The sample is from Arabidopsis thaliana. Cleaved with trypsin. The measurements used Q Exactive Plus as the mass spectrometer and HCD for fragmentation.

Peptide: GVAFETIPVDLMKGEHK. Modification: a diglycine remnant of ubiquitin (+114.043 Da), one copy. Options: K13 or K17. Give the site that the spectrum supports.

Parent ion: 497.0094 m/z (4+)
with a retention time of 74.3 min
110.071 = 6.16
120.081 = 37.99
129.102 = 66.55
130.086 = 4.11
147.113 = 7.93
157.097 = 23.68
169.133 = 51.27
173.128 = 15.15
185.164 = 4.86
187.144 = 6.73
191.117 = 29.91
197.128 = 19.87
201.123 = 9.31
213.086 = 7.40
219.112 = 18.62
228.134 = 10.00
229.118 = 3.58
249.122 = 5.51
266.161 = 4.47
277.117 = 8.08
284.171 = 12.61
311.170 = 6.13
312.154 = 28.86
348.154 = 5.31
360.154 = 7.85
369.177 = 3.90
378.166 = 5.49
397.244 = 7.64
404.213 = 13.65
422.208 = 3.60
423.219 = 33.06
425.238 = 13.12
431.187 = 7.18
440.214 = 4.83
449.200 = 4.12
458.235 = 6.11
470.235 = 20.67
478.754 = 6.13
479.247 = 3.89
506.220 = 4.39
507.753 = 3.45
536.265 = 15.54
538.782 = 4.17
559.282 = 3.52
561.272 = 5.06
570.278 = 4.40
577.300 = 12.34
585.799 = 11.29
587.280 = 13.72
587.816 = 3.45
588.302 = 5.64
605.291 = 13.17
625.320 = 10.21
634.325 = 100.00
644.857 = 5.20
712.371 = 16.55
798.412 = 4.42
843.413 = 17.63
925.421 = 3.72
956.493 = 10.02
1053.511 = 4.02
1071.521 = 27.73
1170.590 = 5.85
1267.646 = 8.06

It is K13, and not K17, that fits y1 at 147.113 and y2 at 284.171. The modified site is K13, giving GVAFETIPVDLMK[GG]GEHK.

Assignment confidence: high, 99%
Annotation: 147.113 is y1, 284.171 is y2, 470.235 is y4, 712.371 is y5, 843.413 is y6, 422.208 is y6^2, 956.493 is y7, 478.754 is y7^2, 1071.521 is y8, 536.265 is y8^2, 1170.590 is y9, 585.799 is y9^2, 1267.646 is y10, 634.325 is y10^2, 423.219 is y10^3, 157.097 is b2, 228.134 is b3, 605.291 is b6, 130.086 is y1-NH3, 266.161 is y2-H2O, 1053.511 is y8-H2O, 625.320 is y10-H2O^2, 587.280 is b6-H2O, 129.102 is a2, 577.300 is a6, 169.133 is internal PV-CO, 191.117 is internal AF-CO, 197.128 is internal PV, 201.123 is internal DL-CO, 219.112 is internal AF, 229.118 is internal DL, 249.122 is internal FE-CO, 277.117 is internal FE, 312.154 is internal PVD, 348.154 is internal AFE, 360.154 is internal FET-H2O, 378.166 is internal FET, 425.238 is internal IPVD, 449.200 is internal AFET, 798.412 is internal PVDLMK[GG], 110.071 is imm(H), 120.081 is imm(F)